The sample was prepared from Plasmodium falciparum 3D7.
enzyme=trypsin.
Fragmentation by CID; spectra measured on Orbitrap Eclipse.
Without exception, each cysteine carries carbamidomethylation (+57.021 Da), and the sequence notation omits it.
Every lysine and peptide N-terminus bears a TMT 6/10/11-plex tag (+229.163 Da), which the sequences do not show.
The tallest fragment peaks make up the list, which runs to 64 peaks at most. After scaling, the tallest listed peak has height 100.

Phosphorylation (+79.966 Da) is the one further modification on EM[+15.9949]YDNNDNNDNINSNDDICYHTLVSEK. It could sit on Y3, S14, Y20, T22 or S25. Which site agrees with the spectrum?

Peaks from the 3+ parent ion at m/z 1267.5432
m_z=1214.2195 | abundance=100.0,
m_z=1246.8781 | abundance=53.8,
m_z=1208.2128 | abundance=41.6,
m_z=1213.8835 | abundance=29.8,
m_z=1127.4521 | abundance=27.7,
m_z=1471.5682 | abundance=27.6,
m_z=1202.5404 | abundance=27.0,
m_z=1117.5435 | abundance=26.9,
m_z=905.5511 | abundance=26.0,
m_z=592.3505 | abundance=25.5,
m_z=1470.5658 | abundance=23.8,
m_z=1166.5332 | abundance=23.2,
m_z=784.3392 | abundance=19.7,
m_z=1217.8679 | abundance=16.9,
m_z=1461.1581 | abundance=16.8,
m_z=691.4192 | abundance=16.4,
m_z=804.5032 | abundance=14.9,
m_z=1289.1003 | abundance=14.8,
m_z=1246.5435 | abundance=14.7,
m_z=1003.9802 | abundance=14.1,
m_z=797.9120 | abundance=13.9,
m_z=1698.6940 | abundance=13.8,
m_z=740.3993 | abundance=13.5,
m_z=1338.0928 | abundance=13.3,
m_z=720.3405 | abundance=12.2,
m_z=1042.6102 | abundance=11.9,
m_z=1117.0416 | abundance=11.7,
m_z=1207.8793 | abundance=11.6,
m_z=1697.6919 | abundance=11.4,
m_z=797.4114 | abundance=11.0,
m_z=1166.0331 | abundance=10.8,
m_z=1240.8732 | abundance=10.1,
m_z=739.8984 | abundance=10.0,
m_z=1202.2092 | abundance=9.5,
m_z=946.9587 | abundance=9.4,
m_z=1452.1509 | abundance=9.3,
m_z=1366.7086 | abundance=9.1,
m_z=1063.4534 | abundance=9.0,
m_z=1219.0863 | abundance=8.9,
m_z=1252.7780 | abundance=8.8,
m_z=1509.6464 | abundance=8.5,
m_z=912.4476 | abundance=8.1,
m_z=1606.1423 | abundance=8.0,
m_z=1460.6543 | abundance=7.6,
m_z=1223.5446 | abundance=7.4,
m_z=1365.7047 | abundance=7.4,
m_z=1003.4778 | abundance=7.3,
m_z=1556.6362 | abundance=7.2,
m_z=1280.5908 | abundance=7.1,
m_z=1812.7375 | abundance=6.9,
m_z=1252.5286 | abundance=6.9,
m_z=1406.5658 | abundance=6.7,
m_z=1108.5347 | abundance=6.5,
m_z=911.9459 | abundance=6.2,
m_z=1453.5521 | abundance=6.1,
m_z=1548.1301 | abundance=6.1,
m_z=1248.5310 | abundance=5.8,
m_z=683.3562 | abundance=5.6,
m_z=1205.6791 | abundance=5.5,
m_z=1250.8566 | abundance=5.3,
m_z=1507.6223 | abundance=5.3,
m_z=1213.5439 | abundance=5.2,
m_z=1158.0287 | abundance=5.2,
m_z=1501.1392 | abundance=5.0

The peptide is EM[+15.9949]YDNNDNNDNINS[+79.9663]NDDICYHTLVSEK, with the modification on S14. The evidence from y10++ at 739.8984, y11++ at 797.4114 and y9 at 1365.7047 fits S14 and not Y20. Putting the modification on S14 matches y11++ at 797.4114, y6 at 905.5511 and y7 at 1042.6102; putting it on T22 does not. For b4 at 784.3392, b7 at 1127.4521 and b10 at 1470.5658, S14 gives a match and placement on Y3 gives none.

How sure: 99%
Identified fragments: 592.3505 -> y3, 683.3562 -> y9++, 691.4192 -> y4, 720.3405 -> b4-CH4SO, 739.8984 -> y10++, 740.3993 -> y10++ 13C, 784.3392 -> b4, 797.4114 -> y11++, 797.9120 -> y11++ 13C, 804.5032 -> y5, 905.5511 -> y6, 911.9459 -> y13++, 912.4476 -> y13++ 13C, 1003.4778 -> y15-H3PO4++, 1003.9802 -> y15-H3PO4++ 13C, 1042.6102 -> y7, 1063.4534 -> b7-CH4SO, 1117.0416 -> y17-H3PO4++, 1117.5435 -> y17-H3PO4++ 13C, 1127.4521 -> b7, 1166.0331 -> y17++, 1166.5332 -> y17++ 13C, 1205.6791 -> y8, 1223.5446 -> y18++, 1365.7047 -> y9, 1366.7086 -> y9 13C, 1406.5658 -> b10-CH4SO, 1470.5658 -> b10, 1471.5682 -> b10 13C, 1697.6919 -> b12, 1698.6940 -> b12 13C